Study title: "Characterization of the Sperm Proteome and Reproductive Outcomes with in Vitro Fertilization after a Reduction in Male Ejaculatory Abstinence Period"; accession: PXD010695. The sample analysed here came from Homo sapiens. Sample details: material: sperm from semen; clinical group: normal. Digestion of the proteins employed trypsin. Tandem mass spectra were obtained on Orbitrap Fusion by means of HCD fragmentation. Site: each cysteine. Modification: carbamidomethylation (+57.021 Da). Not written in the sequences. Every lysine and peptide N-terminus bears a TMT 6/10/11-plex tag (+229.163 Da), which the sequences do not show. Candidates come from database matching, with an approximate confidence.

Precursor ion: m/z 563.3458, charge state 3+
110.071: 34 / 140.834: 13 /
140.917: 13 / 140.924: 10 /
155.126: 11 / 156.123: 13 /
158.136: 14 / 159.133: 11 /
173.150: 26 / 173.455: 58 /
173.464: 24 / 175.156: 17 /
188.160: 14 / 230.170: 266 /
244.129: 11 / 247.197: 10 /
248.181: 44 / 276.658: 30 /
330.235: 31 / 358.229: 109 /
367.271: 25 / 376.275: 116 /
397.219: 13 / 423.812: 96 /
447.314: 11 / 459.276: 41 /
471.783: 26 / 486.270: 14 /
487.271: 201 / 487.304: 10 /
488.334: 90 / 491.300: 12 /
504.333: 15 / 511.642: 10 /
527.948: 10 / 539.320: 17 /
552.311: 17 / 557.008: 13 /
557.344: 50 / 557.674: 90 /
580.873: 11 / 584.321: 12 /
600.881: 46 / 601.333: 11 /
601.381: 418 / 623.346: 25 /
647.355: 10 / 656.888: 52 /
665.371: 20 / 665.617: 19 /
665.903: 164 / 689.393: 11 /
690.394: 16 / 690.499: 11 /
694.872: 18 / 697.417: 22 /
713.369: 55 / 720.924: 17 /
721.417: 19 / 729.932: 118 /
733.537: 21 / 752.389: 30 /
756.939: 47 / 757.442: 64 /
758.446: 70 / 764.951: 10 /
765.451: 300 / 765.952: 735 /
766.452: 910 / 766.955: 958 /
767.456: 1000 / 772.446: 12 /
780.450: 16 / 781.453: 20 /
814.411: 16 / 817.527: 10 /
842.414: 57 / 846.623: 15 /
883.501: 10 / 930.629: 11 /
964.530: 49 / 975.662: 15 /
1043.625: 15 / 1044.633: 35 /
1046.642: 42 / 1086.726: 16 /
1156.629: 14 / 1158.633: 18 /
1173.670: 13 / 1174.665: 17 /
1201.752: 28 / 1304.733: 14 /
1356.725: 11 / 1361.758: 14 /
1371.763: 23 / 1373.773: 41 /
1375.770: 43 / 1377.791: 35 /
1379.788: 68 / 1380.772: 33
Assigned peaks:
ion	m/z
y1 +K	376.275
y2 +K	733.537
y2 2+	367.271
y3 +L	846.623
y3 2+	423.812
y4 +E	975.662
y4 2+	488.334
y6 +PE	1201.752
y6 2+	601.381
y7 2+ +E	665.903
b1 +Q	358.229
b2 +E	487.271
b3 +P	584.321
b4 +E	713.369
b5 +E	842.414
a1	330.235
a2	459.276
a5	814.411
precursor-H2O 3+	557.344
precursor-NH3 3+	557.674
tag ion	230.170
First choice: QEPEELKK - high
Modified residues: only the fixed ones; Formula: C67[13C]12H133N14[15N]3O22; Precursor error: +1.8 ppm; Share of listed intensity explained: 25%; Bonds covered: 7 of 7; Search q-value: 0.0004; Source protein: Outer dynein arm-docking complex subunit 4 (ODAD4, Q96NG3); Protein positions: 630-637; Organism: Homo sapiens